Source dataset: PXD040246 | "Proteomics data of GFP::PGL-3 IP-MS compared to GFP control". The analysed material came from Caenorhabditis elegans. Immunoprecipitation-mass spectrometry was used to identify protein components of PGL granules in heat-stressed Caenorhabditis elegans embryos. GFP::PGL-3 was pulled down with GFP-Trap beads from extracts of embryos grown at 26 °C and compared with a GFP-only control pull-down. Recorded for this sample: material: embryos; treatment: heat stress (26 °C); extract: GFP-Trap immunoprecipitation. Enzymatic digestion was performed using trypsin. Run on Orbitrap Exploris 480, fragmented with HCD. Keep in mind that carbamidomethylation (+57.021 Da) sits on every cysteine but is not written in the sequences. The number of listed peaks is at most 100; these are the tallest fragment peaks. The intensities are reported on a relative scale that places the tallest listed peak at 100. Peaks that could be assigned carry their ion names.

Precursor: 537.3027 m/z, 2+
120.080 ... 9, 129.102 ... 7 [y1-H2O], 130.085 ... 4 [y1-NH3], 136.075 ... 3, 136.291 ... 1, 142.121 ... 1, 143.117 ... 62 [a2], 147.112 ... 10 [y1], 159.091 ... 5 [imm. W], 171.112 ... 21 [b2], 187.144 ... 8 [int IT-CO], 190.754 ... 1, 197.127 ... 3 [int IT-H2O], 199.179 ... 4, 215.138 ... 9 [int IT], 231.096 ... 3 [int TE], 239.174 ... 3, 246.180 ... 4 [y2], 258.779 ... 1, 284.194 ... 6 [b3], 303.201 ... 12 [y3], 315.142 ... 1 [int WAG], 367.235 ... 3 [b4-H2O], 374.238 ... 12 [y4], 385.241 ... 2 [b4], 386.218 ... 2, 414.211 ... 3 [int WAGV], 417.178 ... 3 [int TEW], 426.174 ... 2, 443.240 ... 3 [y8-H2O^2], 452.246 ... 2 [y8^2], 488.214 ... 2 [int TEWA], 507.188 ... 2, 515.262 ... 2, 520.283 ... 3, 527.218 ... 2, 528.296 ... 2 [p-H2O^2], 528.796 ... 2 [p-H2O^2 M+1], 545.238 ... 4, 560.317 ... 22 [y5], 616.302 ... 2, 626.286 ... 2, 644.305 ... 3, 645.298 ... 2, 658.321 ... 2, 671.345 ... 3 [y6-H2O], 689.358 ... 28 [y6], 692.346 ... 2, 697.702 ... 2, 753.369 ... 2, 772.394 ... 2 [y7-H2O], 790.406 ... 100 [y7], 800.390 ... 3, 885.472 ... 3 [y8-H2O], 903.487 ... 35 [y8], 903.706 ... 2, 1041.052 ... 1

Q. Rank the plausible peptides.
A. GLITEWAGVK
Assignment confidence: 0.99